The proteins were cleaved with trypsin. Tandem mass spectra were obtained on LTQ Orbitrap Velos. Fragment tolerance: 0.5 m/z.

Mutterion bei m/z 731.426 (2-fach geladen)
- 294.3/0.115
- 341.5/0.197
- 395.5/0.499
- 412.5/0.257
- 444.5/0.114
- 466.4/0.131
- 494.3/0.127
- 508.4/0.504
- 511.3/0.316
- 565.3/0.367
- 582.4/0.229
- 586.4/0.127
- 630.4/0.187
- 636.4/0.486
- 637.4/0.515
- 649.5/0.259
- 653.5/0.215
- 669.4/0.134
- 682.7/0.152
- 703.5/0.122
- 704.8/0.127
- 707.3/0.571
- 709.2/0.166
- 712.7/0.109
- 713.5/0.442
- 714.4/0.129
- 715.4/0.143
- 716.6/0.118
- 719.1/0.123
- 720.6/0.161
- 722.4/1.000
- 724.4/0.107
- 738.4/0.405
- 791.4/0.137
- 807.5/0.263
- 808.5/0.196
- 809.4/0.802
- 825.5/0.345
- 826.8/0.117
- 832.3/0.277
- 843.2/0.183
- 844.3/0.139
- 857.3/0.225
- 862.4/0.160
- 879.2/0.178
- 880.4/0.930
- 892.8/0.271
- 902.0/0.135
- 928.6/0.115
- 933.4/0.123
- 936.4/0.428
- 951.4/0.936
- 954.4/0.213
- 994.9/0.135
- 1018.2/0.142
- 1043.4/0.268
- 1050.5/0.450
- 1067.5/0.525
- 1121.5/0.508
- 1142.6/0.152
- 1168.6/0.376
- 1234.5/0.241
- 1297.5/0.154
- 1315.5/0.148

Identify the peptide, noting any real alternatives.
NLLAVAAATEITFK (confidence 90%)

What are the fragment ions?
y2 294.3
b5-NH3 494.3
y4 508.4
b5 511.3
b6-NH3 565.3
b6 582.4
y5 637.4
b7 653.5
precursor-H2O++ 722.4
b8 724.4
y6 738.4
y7-H2O 791.4
b9-H2O 807.5
y7 809.4
b9 825.5
y8 880.4
y9-H2O 933.4
b10-H2O 936.4
y9 951.4
b10 954.4
y10 1050.5
b11 1067.5
y11 1121.5
b12 1168.6
y12 1234.5

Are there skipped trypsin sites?
Missed cleavages: none.

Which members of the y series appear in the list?
y2, y4, y5, y6, y7, y8, y9, y10, y11 and y12.